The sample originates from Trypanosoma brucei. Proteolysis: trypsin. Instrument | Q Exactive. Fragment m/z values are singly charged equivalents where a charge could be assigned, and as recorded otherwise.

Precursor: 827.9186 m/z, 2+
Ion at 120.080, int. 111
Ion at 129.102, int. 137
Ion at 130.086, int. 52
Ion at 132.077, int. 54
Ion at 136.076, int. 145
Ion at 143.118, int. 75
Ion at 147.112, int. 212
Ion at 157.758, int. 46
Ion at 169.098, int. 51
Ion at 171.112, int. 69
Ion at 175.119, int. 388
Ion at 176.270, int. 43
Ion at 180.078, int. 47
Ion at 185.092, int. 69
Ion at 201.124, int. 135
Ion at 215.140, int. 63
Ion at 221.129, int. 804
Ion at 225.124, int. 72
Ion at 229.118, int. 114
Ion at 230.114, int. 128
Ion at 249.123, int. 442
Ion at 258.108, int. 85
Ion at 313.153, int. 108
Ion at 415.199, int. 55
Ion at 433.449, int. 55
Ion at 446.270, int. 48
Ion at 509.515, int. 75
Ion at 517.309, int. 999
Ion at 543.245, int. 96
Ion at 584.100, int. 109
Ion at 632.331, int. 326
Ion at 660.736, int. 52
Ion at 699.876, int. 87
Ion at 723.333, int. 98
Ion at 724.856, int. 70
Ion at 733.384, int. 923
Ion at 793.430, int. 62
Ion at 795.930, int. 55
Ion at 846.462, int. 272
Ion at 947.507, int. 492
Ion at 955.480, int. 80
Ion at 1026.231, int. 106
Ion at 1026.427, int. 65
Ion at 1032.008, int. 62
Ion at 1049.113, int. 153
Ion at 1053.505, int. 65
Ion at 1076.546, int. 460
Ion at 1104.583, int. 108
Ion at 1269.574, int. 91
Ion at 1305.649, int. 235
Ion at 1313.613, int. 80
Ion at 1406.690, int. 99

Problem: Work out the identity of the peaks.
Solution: y1 +R (175.12), y4 +LSA (446.27), y5 +A (517.31), y6 +N[Deamidated] (632.33), y7 +T (733.38), y8 +I (846.46), y9 +T (947.51), y10 +E (1076.55), y12 +TQ (1305.65), y13 +T (1406.69), b2 +TF (249.12), a2 (221.13), internal LS (201.12), internal TQ (230.11), internal QE (258.11), imm(F) (120.08)

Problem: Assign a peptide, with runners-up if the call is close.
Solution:
1) TFTTQETITN[Deamidated]ALSAR [secure]

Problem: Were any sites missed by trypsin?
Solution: None present.

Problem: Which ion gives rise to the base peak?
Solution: What appears at m/z 517.309 is y5, namely the last 5 residues (ALSAR), charge 1+.

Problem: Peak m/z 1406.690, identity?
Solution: m/z 1406.690 = y13; the last 13 residues (TTQETITNALSAR), charge 1+.

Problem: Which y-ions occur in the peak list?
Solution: y1, y4, y5, y6, y7, y8, y9, y10, y12 and y13.